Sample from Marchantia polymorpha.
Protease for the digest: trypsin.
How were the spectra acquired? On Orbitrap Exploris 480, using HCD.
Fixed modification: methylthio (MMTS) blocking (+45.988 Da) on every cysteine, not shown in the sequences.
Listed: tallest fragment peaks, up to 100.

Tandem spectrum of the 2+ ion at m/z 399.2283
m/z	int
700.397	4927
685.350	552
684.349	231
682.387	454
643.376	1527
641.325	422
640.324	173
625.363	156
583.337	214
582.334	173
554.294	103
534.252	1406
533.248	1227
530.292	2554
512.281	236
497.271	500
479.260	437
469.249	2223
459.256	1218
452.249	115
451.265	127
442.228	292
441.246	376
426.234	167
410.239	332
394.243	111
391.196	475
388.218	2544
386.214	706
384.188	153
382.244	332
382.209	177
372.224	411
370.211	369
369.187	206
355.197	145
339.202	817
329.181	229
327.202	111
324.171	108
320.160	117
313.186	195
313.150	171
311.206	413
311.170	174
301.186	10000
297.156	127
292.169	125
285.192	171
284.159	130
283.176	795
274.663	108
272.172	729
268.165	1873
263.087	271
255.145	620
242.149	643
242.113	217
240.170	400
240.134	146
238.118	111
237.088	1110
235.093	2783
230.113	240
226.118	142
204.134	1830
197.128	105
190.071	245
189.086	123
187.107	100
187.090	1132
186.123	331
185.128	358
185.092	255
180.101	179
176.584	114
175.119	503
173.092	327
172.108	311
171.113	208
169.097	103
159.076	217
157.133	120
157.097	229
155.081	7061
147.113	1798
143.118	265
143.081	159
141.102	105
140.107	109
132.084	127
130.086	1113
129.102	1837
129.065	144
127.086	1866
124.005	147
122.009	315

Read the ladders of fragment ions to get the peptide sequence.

Neutral precursor mass: 796.442 Da, from m/z 399.2283 at charge 2+.

y series, reading in from the C-terminus, initial value water plus a proton (19.018):
y1 147.113: +128.095 = K
y2 204.134: +57.021 = G
y3 301.186: +97.052 = P
y4 388.218: +87.032 = S
y5 459.256: +71.038 = A
y6 530.292: +71.036 = A
y7 643.376: +113.084 = L/I
y8 700.397: +57.021 = G
End of the y ladder to MH+: 97.05 = P

b series (read from the N-terminus; start 1.007, a proton):
b2 155.081: +154.074 = a gap (could be G + P, in either order)
b3 268.165: +113.084 = L/I
b4 339.202: +71.037 = A
b5 410.239: +71.037 = A
b6 497.271: +87.032 = S
Delta mass, final b ion to full peptide (MH+ minus water): 282.17 = residues not identified by this step

Sequence matched: PGLAASPGK (theoretical mass 796.444 Da). The masses do not tell L from I, so that choice is not read from the ladders.

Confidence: 0.99
Fragment annotation:
* 147.113 = y1+
* 204.134 = y2+
* 301.186 = y3+
* 388.218 = y4+
* 459.256 = y5+
* 530.292 = y6+
* 643.376 = y7+
* 700.397 = y8+
* 155.081 = b2+
* 268.165 = b3+
* 339.202 = b4+
* 410.239 = b5+
* 497.271 = b6+
* 129.102 = y1-H2O+
* 130.086 = y1-NH3+
* 186.123 = y2-H2O+
* 187.107 = y2-NH3+
* 283.176 = y3-H2O+
* 284.159 = y3-NH3+
* 370.211 = y4-H2O+
* 441.246 = y5-H2O+
* 442.228 = y5-NH3+
* 512.281 = y6-H2O+
* 625.363 = y7-H2O+
* 313.186 = y7-H2O++
* 682.387 = y8-H2O+
* 479.260 = b6-H2O+
* 127.086 = a2+
* 240.170 = a3+
* 311.206 = a4+
* 382.244 = a5+
* 143.081 = internal AA
* 143.118 = internal GL-CO
* 157.097 = internal SP-CO
* 157.133 = internal LA-CO
* 159.076 = internal AS
* 171.113 = internal GL
* 185.092 = internal SP
* 185.128 = internal LA
* 230.113 = internal AAS
* 242.113 = internal SPG
* 242.149 = internal GLA
* 313.150 = internal ASPG